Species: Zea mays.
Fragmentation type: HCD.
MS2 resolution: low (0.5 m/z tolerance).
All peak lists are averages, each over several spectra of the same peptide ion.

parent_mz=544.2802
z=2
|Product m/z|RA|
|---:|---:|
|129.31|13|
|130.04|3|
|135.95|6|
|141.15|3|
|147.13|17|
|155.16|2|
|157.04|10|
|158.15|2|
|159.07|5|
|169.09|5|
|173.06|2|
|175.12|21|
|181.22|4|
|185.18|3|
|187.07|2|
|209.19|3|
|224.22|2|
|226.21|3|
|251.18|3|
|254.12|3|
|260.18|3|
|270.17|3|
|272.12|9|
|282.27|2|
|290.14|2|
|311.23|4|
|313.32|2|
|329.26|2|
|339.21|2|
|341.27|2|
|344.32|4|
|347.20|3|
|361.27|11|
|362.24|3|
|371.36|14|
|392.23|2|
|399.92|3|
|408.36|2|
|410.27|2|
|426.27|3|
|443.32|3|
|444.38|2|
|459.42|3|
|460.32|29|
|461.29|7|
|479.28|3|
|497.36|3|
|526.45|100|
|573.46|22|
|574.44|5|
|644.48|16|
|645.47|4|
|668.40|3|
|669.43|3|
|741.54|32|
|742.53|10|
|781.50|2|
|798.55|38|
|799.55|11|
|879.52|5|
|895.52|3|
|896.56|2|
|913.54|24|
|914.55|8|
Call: SSDGPAIVWR 99%
Monoisotopic mass: 1086.5458 Da | Share of listed intensity explained: 59% | Bonds covered: 6 of 9
Fragment annotation: 361.27 [y(2)] | 460.32 [y(3)] | 573.46 [y(4)] | 644.48 [y(5)] | 741.54 [y(6)] | 371.36 [y(6)²⁺] | 798.55 [y(7)] | 399.92 [y(7)²⁺] | 290.14 [b(3)] | 347.20 [b(4)] | 344.32 [y(2)-NH3] | 443.32 [y(3)-NH3] | 781.50 [y(7)-NH3] | 157.04 [b(2)-H2O] | 272.12 [b(3)-H2O] | 329.26 [b(4)-H2O] | 426.27 [b(5)-H2O] | 497.36 [b(6)-H2O] | 147.13 [a(2)] | 175.12 [b(2) or y(1)] | 913.54 [y(8) or b(9)] | 159.07 [immonium W] | 362.24 [y(2) 13C] | 461.29 [y(3) 13C] | 574.44 [y(4) 13C] | 645.47 [y(5) 13C] | 742.53 [y(6) 13C] | 799.55 [y(7) 13C]